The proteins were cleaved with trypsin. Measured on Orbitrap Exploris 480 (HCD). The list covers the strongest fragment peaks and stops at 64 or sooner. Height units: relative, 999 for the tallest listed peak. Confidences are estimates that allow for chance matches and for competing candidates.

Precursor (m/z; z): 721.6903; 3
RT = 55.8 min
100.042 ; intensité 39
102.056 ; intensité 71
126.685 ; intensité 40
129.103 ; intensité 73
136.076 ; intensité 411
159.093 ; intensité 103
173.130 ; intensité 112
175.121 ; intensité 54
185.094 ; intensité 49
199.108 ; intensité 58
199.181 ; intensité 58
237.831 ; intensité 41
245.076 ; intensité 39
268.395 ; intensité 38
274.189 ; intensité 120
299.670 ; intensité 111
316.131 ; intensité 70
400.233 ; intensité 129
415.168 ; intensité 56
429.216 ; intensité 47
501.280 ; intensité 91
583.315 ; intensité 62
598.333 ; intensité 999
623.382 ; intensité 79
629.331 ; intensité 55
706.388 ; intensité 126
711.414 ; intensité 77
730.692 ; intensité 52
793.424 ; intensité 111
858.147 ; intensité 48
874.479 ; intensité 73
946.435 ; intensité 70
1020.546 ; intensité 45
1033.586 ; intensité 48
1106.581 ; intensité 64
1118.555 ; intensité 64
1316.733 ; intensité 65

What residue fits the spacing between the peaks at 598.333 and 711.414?
The residue mass of leucine or isoleucine (L/I) is 113.084, which matches the gap of 113.081.

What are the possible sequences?
* SIWELMDAVDEYIPTPQR	secure, 99%

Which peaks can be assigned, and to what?
175.12: y1
400.23: y3
501.28: y4
598.33: y5
299.67: y5 2+
711.41: y6
874.48: y7
1118.56: y9
629.33: b5
946.44: b8
173.13: a2
199.11: int PT
245.08: int DE
316.13: int WE
429.22: int IWE
102.06: Imm-E
136.08: Imm-Y
159.09: Imm-W